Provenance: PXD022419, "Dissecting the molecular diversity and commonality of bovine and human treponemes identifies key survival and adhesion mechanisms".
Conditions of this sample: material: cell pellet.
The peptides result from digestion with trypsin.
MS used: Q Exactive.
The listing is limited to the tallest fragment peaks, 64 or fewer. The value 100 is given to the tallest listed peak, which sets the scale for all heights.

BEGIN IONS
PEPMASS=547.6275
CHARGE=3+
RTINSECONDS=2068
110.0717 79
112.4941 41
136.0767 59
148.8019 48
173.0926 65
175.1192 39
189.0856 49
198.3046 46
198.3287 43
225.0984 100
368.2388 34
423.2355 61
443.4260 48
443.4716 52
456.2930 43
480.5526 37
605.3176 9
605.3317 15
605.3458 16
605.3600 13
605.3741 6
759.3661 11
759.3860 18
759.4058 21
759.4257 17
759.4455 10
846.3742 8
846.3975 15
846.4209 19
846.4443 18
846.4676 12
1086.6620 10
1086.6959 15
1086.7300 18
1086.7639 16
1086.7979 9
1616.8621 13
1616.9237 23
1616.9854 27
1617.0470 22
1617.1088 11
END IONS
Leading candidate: HSVVVTATSDTSPLAR
Assignment confidence: high, 90%
PTMs: none; Formula: C69H117N21O25; Monoisotopic mass: 1639.8529 Da; Observed mass: 1639.861 Da; Residues whose order the peaks leave open: H1-S2, V5-S9, D10-S12, P13-A15
Fragment ions:
- immonium H, 110.0717
- y1, 175.1192
- b2, 225.0984
- b4, 423.2355
- y4, 456.2930
- b6-H2O, 605.3458
- y7, 759.4058